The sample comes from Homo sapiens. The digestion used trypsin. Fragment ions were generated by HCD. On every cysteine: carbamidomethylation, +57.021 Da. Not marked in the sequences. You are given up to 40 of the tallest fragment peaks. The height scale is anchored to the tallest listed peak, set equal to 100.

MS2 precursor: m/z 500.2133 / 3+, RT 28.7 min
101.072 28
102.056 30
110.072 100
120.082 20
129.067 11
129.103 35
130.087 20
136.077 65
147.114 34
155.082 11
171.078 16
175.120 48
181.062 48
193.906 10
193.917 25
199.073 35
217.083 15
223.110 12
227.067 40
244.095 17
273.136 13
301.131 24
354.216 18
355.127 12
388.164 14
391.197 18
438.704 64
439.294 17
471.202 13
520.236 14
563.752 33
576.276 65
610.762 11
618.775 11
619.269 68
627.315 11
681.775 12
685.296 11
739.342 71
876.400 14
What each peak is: y1 = 175.120; y3 = 391.197; y5 = 576.276; y6 = 739.342; y7 = 876.400; y7²⁺ = 438.704; y8²⁺ = 520.236; y9²⁺ = 563.752; b2 = 244.095; y10-H2O²⁺ = 619.269; b2-NH3 = 227.067; b3-H2O = 355.127; a1 = 101.072; internal-Q(deam)S-H2O = 199.073; internal-Q(deam)S = 217.083; internal-YH-CO = 273.136; internal-YH = 301.131; internal-SYH = 388.164; immonium H = 110.072; immonium Y = 136.077
Assignment: QDQ(deam)SYHYGQTDR
How sure: 0.60
Alternative assignments: Q(deam)DQSYHYGQTDR (prob. 0.40)
Localization is not certain.
From protein: Repetin (RPTN, Q6XPR3)
Taxon: Homo sapiens